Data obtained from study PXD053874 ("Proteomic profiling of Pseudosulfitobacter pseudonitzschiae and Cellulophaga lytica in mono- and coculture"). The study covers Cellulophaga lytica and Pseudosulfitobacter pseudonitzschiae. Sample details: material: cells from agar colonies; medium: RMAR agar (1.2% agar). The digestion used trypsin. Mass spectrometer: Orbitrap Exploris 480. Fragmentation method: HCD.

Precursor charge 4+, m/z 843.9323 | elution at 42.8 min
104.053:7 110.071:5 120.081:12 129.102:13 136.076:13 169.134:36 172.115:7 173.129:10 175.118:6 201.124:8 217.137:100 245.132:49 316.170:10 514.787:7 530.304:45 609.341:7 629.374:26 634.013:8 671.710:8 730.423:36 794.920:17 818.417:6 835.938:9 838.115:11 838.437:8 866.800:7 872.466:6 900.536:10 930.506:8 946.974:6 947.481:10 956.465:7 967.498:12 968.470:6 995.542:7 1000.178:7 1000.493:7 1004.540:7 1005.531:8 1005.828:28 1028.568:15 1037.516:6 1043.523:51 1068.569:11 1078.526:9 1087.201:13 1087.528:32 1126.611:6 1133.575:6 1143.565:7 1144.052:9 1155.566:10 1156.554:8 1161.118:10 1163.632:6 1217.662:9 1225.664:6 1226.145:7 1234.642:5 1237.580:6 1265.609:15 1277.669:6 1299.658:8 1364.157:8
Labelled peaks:
* 175.118 = y(1)
* 530.304 = y(5)
* 629.374 = y(6)
* 730.423 = y(7)
* 900.536 = y(9)
* 1217.662 = y(12)
* 609.341 = y(12)^2+
* 930.506 = y(17)^2+
* 1068.569 = y(19)^2+
* 1161.118 = y(21)^2+
* 1225.664 = y(22)^2+
* 967.498 = y(26)^3+
* 1005.828 = y(27)^3+
* 1043.523 = y(28)^3+
* 1087.201 = y(29)^3+
* 245.132 = b(2)
* 1237.580 = b(11)
* 1078.526 = b(18)^2+
* 1155.566 = b(20)^2+
* 1265.609 = b(22)^2+
* 1364.157 = b(24)-17^2+
* 217.137 = a(2)
* 173.129 = int TV-28
* 201.124 = int TV
* 104.053 = immonium M
* 120.081 = immonium F
* 136.076 = immonium Y
* 1087.528 = y(29)^3+ isotope
Plausible peptides:
1. IMIDSTDFEGKFEFRPLEPGYGLTVGNALR	99%
PTMs: none; Formula: C153H234N38O46S; Calculated mass: 3371.6860 Da; Precursor error: +4.2 ppm; Cleavages seen: 16 of 29; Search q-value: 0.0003; Species: Cellulophaga lytica